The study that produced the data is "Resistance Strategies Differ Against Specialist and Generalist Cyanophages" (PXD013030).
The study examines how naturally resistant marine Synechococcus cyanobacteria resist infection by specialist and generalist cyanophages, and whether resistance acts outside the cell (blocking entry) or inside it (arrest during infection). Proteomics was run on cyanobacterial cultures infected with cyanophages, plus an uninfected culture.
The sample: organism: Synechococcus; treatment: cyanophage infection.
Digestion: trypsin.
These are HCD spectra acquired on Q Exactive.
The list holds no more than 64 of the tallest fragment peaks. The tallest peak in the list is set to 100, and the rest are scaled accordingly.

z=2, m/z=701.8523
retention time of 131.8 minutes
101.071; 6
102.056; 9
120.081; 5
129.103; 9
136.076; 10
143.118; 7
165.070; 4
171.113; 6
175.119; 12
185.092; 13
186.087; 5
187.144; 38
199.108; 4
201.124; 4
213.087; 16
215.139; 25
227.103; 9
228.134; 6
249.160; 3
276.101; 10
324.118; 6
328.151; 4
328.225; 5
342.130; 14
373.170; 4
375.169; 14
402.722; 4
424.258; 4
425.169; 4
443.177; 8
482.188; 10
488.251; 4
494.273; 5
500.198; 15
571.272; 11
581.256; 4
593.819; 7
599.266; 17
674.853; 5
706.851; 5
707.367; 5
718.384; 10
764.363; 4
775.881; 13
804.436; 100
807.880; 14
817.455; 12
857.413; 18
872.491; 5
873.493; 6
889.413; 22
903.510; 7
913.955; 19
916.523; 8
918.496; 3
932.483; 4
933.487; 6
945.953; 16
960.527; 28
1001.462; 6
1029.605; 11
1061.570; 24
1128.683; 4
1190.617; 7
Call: DPETGVPNVGVYR
Est. probability: 99%
Molecular formula: C61H95N17O21
Calculated mass: 1401.6888 Da
Precursor mass error: +0.9 ppm
Bonds covered: 7 of 12
Fragment annotation: {"175.119": "y1", "494.273": "y4", "804.436": "y7", "402.722": "y7 2+", "903.510": "y8", "960.527": "y9", "1061.570": "y10", "1190.617": "y11", "213.087": "b2", "342.130": "b3", "443.177": "b4", "500.198": "b5", "599.266": "b6", "324.118": "b3-H2O", "425.169": "b4-H2O", "482.188": "b5-H2O", "581.256": "b6-H2O", "185.092": "a2", "571.272": "a6", "199.108": "internal-PE-CO", "227.103": "internal-PE", "328.151": "internal-PET", "102.056": "immonium E", "136.076": "immonium Y"}